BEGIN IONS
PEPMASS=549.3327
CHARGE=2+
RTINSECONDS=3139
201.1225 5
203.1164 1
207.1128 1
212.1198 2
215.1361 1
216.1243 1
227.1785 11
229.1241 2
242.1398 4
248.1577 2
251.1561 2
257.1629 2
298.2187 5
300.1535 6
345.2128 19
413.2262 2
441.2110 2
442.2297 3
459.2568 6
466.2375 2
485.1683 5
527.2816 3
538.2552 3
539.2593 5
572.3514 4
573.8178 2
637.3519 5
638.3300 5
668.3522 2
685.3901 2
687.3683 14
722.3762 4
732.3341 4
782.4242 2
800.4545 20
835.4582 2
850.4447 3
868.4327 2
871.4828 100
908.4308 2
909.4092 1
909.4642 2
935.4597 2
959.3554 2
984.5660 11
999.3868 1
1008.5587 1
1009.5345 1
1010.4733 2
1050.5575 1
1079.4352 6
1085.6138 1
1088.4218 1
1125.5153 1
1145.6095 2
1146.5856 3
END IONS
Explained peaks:
248.1577,y2
345.2128,y3
459.2568,y4
572.3514,y5
687.3683,y6
800.4545,y7
871.4828,y8
984.5660,y9
227.1785,b2
442.2297,y4-17
300.1535,internal-AID
Rank 1: IIAIDINPTK (prob. 0.99)
Modified residues: none; Monoisotopic mass: 1096.6492 Da; Precursor error: +1.5 ppm; Bonds covered: 8 of 9; Measured neutral mass: 1096.651 Da; Order not shown by the fragments: T9-K10

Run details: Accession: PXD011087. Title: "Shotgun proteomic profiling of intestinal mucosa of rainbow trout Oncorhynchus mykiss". The biological source of the sample is Oncorhynchus mykiss. Sample details: material: posterior intestinal mucosa; treatment: Yersinia ruckeri biotype 2 (A7959-11) bath exposure; time: 3 days post exposure; extract: FASP tryptic digest. Digestion enzyme: trypsin. Run on TripleTOF 5600.